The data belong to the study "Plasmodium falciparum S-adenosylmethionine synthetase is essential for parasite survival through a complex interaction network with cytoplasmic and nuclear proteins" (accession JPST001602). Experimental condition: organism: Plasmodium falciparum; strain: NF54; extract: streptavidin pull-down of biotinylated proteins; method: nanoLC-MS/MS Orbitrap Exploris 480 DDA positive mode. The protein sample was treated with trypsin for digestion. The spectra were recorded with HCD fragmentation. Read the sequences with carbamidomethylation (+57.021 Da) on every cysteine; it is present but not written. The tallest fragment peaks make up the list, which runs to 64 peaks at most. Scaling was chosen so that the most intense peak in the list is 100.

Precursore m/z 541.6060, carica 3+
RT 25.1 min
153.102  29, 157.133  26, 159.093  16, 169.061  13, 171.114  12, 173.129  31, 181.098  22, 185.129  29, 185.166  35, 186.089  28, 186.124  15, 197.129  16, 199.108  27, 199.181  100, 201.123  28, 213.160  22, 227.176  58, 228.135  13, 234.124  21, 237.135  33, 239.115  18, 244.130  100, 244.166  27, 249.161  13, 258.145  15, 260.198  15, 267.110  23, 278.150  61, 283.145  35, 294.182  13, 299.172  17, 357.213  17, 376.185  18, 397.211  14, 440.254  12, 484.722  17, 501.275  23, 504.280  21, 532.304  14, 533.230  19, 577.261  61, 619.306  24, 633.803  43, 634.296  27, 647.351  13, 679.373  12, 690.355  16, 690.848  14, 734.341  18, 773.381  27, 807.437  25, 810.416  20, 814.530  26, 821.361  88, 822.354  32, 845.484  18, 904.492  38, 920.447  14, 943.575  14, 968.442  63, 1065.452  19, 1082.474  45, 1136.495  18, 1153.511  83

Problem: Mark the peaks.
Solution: b3 = 244.13, internal-IAN = 299.17, b4 = 357.21, y3 = 376.19, y8²⁺ = 484.72, y4 = 504.28, y9-NH3²⁺ = 533.23, y10²⁺ = 577.26, y5 = 619.31, y11²⁺ = 633.80, y12²⁺ = 690.36, y6 = 734.34, y7 = 821.36, y8 = 968.44, y9-NH3 = 1065.45, y9 = 1082.47, y10-NH3 = 1136.50, y10 = 1153.51

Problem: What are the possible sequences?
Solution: SGVIIANFSDDKNDK, 0.99

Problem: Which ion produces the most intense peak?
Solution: m/z 244.130, ion b3, the first 3 residues (SGV), charge 1+.

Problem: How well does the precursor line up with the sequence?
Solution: Calculation gives m/z 541.6055, hence an error of +0.9 ppm.

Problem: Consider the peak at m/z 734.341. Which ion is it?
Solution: The signal at m/z 734.341 corresponds to y6, namely the last 6 residues (DDKNDK), charge 1+.